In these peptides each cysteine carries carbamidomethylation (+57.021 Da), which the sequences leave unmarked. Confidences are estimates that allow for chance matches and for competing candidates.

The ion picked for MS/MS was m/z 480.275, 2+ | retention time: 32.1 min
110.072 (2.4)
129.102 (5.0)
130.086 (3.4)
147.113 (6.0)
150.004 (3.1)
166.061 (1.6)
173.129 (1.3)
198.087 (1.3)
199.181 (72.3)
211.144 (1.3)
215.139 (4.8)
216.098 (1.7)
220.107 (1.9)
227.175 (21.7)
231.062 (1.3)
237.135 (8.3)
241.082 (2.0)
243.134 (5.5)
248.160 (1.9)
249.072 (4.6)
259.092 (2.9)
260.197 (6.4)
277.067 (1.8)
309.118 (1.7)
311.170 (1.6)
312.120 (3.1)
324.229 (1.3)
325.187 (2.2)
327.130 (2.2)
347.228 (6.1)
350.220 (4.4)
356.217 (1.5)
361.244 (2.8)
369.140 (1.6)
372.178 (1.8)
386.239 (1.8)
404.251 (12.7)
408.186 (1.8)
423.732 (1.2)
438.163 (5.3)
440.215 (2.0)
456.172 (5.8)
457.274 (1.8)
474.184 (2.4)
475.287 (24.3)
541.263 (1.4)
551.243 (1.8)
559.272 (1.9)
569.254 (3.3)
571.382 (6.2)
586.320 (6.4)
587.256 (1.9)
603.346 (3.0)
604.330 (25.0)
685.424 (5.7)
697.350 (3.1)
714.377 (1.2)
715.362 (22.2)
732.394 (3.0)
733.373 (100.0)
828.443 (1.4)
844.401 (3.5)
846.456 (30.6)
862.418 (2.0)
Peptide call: LLEQ(deam)AGSLK
ID confidence: confident
Molecular formula: C42H74N10O15
Explained intensity: 78%
From protein: Lambda-crystallin homolog (CRYL1, Q9Y2S2)
Protein's organism: Homo sapiens
Interpreted peaks:
y7	733.373
a2	199.181
y8	846.456
y6	604.330
y5	475.287
y7-H2O	715.362
b2	227.175
y4	404.251
y2	260.197
y6-H2O	586.320
y3	347.228
y1	147.113
internal-LE	243.134
y1-H2O	129.102
internal-LE-CO	215.139
y1-NH3	130.086
internal-EQ(deam)	259.092
internal-EQ(deam)-H2O	241.082
internal-LEQ(deam)	372.178
y4-H2O	386.239
y5-H2O	457.274
internal-AGS	216.098
b3	356.217
y8-H2O	828.443
internal-AGS-H2O	198.087
y8²⁺	423.732

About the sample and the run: This one is from Homo sapiens. The digest was prepared with trypsin. Tandem mass spectra were obtained by HCD.